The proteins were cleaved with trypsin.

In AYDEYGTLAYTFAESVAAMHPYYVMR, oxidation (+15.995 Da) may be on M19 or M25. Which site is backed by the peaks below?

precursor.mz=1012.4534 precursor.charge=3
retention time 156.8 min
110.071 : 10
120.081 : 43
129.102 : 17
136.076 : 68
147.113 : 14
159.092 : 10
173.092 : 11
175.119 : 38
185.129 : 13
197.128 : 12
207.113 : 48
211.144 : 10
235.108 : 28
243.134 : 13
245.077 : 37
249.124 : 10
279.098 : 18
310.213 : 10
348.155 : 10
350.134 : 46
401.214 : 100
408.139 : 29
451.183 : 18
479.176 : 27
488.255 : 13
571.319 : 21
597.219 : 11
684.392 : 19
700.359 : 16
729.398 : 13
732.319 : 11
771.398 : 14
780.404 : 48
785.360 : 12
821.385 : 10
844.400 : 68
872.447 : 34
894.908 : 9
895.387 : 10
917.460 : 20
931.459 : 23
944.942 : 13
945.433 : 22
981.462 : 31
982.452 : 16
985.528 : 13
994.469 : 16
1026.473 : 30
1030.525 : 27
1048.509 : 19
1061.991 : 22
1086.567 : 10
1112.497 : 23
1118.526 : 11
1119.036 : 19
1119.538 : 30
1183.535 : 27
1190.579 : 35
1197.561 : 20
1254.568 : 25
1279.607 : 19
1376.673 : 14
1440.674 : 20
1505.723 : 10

When tested against y6 at 844.400 and y7 at 981.462, the placement at M25 holds and the placement at M19 does not. The residue carrying it is M25: AYDEYGTLAYTFAESVAAMHPYYVM(ox)R.

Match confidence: near certain
Explained peaks: 110.071 (Imm-H), 120.081 (Imm-F), 136.076 (Imm-Y), 175.119 (y1), 185.129 (int(LA)), 207.113 (a2), 235.108 (b2), 245.077 (int(DE)), 249.124 (int(TF)), 279.098 (int(YD)), 348.155 (int(FAE)), 350.134 (b3), 408.139 (int(YDE)), 451.183 (a4), 479.176 (b4), 780.404 (y6-CH4SO), 785.360 (y13^2), 844.400 (y6), 895.387 (b8-H2O), 917.460 (y7-CH4SO), 944.942 (y16^2), 981.462 (y7), 994.469 (y17-CH4SO^2), 1026.473 (y17^2), 1061.991 (y18^2), 1112.497 (y8), 1118.526 (y19^2), 1119.036 (y19^2 iso1), 1119.538 (y9-CH4SO), 1183.535 (y9), 1190.579 (y10-CH4SO), 1197.561 (y21^2), 1254.568 (y10), 1376.673 (y12-CH4SO), 1440.674 (y12), 1505.723 (y13-CH4SO)